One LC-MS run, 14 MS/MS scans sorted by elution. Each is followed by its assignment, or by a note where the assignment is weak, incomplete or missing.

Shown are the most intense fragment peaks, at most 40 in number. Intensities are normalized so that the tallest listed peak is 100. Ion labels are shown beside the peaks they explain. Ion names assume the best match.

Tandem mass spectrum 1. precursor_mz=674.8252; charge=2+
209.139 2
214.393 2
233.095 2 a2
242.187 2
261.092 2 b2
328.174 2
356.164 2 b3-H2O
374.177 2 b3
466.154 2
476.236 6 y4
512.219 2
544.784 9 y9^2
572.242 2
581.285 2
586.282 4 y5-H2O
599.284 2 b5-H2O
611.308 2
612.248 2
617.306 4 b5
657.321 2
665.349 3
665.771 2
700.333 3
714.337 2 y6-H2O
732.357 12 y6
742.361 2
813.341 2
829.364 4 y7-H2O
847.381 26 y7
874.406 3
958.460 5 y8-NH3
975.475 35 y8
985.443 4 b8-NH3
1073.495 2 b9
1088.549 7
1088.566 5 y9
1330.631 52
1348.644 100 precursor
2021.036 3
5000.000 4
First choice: EMIKDQQEAEK (very high, 99%)
Modifications: none | Calculated mass: 1347.6340 Da | Precursor mass error: +1.3 ppm | Explained intensity: 69% | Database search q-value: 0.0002 | Neutral mass: 1347.636 Da

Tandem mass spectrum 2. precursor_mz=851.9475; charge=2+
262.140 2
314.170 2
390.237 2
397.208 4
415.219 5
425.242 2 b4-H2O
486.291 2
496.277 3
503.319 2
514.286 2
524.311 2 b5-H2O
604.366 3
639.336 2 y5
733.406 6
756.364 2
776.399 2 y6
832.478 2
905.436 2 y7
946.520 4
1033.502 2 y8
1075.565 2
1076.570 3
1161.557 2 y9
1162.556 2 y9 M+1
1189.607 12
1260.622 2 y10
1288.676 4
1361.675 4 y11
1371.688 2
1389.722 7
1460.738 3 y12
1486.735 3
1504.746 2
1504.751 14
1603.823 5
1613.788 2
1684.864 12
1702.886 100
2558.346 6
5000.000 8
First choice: ELVTVQQEHTEYVK (high, 90%)
Modifications: none | Calculated mass: 1701.8574 Da | Precursor mass error: +13.5 ppm | Explained intensity: 10% | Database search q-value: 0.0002 | Neutral mass: 1701.880 Da

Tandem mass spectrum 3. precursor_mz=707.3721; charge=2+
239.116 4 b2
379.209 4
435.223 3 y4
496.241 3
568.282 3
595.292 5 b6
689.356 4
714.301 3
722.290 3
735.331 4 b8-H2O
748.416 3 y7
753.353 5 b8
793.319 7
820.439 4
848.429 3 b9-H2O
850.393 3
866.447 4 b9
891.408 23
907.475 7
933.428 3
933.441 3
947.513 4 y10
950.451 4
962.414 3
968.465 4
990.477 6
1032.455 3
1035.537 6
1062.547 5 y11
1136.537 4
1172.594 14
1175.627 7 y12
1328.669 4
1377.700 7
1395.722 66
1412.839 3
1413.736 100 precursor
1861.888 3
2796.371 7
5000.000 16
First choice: HTLDGAASLLNSSK (high, 90%)
Modifications: none | Calculated mass: 1412.7260 Da | Precursor mass error: +2.6 ppm | Explained intensity: 40% | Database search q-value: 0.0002 | Neutral mass: 1412.730 Da

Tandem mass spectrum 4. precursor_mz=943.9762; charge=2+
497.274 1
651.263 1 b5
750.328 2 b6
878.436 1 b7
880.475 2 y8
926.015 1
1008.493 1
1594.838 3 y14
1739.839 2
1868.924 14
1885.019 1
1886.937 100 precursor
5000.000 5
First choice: EYKDDVKEFETLAATK (high, 90%)
Modifications: none | Calculated mass: 1885.9309 Da | Precursor mass error: +3.7 ppm | Explained intensity: 81% | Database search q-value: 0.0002 | Neutral mass: 1885.938 Da

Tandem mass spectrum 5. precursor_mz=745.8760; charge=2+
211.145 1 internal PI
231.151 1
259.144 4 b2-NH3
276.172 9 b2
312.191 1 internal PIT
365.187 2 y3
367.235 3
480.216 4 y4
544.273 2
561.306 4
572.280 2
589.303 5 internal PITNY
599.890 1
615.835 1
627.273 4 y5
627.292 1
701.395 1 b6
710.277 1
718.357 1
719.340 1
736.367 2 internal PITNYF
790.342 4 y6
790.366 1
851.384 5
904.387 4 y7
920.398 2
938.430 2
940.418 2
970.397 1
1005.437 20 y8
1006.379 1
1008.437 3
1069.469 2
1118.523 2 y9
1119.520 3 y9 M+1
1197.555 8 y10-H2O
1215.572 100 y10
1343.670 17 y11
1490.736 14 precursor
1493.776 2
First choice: FKPITNYFDAM[Oxidation]K (very high, 99%)
Modifications: oxidation on M11 | Calculated mass: 1489.7275 Da | Precursor mass error: +6.6 ppm | Explained intensity: 84% | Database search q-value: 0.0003 | Neutral mass: 1489.737 Da

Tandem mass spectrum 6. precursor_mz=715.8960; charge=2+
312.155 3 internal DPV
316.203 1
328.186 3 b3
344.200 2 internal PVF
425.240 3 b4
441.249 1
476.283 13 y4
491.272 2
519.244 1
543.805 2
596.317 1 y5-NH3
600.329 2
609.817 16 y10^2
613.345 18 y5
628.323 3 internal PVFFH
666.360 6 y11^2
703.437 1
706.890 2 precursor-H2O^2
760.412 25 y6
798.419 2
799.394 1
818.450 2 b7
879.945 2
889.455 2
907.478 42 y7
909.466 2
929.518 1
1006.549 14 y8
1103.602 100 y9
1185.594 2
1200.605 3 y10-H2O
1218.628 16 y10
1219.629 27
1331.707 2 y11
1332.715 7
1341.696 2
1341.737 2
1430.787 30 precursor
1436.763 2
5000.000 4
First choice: VLDPVFFHSTLR (very high, 99%)
Modifications: none | Calculated mass: 1429.7718 Da | Precursor mass error: +4.0 ppm | Explained intensity: 82% | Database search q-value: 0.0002 | Neutral mass: 1429.777 Da

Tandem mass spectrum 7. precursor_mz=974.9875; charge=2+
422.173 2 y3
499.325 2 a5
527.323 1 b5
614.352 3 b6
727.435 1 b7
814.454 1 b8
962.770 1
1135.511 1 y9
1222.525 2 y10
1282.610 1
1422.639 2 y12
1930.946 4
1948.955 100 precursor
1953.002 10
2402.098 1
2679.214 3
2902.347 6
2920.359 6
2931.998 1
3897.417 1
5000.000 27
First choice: KGDLISLSEQELVDC[Carbamidomethyl]DK (high, 90%)
Modifications: carbamidomethylation on C15 | Calculated mass: 1947.9459 Da | Precursor mass error: +7.4 ppm | Explained intensity: 65% | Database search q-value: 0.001 | Neutral mass: 1947.960 Da

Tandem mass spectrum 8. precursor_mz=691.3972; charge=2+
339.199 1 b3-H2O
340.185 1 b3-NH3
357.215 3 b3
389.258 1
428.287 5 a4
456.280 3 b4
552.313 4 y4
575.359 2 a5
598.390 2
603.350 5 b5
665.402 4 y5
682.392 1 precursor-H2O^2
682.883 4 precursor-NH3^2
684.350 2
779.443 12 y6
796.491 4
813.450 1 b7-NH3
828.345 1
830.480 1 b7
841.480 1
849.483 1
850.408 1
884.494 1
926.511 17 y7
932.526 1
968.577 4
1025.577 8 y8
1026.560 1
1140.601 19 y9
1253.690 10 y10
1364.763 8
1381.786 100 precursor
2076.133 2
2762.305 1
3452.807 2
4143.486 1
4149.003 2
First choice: KLDVFNLTYIR (very high, 99%)
Modifications: none | Calculated mass: 1380.7765 Da | Precursor mass error: +2.4 ppm | Explained intensity: 84% | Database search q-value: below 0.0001 | Neutral mass: 1380.780 Da

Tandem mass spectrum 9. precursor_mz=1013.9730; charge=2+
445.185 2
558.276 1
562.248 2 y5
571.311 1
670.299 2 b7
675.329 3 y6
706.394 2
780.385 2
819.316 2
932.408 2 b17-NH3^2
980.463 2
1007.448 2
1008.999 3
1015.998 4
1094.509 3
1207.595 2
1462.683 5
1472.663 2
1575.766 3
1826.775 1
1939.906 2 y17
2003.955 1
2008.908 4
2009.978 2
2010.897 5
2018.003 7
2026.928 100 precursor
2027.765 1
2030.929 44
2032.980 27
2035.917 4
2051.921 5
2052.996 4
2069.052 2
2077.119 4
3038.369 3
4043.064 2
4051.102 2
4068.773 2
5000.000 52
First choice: SHSGGMIYC[Carbamidomethyl]FLVLENGDK (low, 60%)
Neutral mass: 2025.931 Da
Probable co-eluting peptide: DQMSEDLINAENAYADVK, 2+, precursor 1013.46. Ions: 780.385 -> y7; 819.316 -> b7; 980.463 -> y9; 1094.509 -> y10; 1207.595 -> y11

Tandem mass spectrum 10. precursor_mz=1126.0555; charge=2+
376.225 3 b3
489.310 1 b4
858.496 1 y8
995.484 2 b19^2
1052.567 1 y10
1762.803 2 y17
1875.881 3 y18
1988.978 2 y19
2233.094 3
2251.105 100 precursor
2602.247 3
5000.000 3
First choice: YVLISGC[Carbamidomethyl]DSGFGHGLAIELDK (high, 90%)
Modifications: carbamidomethylation on C7 | Calculated mass: 2250.0991 Da | Precursor mass error: -1.2 ppm | Explained intensity: 93% | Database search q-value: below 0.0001 | Neutral mass: 2250.096 Da

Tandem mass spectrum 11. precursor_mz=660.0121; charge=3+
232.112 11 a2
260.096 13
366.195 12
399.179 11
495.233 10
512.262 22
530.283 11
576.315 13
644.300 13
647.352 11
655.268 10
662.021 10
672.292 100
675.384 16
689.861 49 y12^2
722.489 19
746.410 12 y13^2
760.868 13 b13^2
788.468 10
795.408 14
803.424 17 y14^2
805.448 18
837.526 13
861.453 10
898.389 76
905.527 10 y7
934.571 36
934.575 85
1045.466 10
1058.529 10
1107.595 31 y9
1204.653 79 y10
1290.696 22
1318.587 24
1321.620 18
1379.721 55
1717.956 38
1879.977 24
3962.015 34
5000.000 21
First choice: VC[Carbamidomethyl]LNLSSPAMFHYVLVK (high, 90%)
Modifications: carbamidomethylation on C2 | Calculated mass: 1977.0216 Da | Precursor mass error: -3.6 ppm | Explained intensity: 22% | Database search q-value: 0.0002 | Neutral mass: 1977.014 Da

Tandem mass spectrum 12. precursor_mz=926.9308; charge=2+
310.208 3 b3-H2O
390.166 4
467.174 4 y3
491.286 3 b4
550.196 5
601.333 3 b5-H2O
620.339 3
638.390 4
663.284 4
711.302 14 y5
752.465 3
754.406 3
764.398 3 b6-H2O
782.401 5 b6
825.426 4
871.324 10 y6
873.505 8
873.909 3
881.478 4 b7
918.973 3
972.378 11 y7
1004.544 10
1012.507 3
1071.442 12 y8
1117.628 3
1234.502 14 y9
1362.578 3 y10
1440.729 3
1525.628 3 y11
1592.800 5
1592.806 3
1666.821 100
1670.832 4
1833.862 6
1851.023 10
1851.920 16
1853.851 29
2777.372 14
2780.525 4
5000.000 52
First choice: LTLYQYVTC[Carbamidomethyl]PFC[Carbamidomethyl]C[Carbamidomethyl]K (very high, 99%)
Modifications: carbamidomethylation on C9, carbamidomethylation on C12 and carbamidomethylation on C13 | Calculated mass: 1851.8358 Da | Precursor mass error: +6.1 ppm | Explained intensity: 23% | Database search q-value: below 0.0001 | Neutral mass: 1851.847 Da

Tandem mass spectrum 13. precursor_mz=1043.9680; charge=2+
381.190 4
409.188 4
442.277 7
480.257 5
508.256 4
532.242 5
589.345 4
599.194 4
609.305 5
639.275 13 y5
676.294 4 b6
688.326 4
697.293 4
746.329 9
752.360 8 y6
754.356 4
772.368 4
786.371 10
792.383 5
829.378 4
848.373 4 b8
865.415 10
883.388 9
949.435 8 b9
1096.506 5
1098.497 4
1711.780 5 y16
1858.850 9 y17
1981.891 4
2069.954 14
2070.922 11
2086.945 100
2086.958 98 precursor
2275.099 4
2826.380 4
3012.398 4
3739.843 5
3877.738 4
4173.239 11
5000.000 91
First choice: DLFGDQATTSDALLFDSDR (high, 90%)
Modifications: none | Calculated mass: 2085.9491 Da | Precursor mass error: -13.2 ppm | Explained intensity: 29% | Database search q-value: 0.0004 | Neutral mass: 2085.921 Da
Probable co-eluting peptide: GFGFVTYEDTSSVEDFMR, 2+, precursor 1043.96. Ions: 409.188 -> b4; 508.256 -> b5; 609.305 -> b6; 772.368 -> b7

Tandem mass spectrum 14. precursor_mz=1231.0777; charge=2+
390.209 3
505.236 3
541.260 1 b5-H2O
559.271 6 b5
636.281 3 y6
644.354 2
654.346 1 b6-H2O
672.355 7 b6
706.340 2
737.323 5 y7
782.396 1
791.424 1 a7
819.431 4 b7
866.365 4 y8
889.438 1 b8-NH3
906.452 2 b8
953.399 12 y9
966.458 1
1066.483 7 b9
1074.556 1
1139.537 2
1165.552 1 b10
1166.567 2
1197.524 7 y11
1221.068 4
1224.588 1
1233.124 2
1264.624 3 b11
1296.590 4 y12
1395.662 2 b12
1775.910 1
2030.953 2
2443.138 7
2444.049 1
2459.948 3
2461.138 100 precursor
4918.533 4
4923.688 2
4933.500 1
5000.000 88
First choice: LSTEQLFSC[Carbamidomethyl]VVMLSETM[Oxidation]DGAAR (very high, 99%)
Modifications: carbamidomethylation on C9 and oxidation on M17 | Calculated mass: 2460.1335 Da | Precursor mass error: +3.0 ppm | Explained intensity: 57% | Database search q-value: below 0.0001 | Neutral mass: 2460.141 Da

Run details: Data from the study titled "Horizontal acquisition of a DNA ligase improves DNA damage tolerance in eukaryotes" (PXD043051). Derived from Adineta vaga. Experimental condition: material: whole animal soluble protein extract. Digest: trypsin. The mass spectrometer used for acquisition was timsTOF Pro.